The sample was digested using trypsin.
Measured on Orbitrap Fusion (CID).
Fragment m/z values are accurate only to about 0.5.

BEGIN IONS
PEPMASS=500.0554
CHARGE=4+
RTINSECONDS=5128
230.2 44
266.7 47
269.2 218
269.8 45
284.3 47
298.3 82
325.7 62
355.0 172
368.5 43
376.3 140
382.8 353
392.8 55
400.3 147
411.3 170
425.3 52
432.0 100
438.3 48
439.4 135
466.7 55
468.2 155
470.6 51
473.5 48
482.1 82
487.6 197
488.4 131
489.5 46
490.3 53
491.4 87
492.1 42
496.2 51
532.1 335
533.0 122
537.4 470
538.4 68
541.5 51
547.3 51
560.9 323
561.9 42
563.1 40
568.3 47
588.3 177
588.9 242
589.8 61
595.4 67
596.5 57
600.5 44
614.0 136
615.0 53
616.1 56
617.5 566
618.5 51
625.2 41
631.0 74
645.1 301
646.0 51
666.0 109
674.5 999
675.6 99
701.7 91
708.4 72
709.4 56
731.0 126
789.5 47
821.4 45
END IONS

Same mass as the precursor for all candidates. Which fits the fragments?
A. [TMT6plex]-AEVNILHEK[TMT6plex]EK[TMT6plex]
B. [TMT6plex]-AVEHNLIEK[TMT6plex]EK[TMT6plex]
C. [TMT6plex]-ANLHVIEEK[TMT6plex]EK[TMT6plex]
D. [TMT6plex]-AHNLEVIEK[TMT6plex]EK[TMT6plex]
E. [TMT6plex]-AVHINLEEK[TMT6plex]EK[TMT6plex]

The answer is E. The b and y ion matches total 6 for A, 10 for B, 10 for C, 7 for D and 17 for E.

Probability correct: 99%
Annotated peaks: y1 at 376.3, y3(2+) at 432.0, y5(2+) at 560.9, y6(2+) at 617.5, y7(2+) at 674.5, y8(2+) at 731.0, b2 at 400.3, b3 at 537.4, b3(2+) at 269.2, b5(2+) at 382.8, b6(2+) at 439.4, b3 13C at 538.4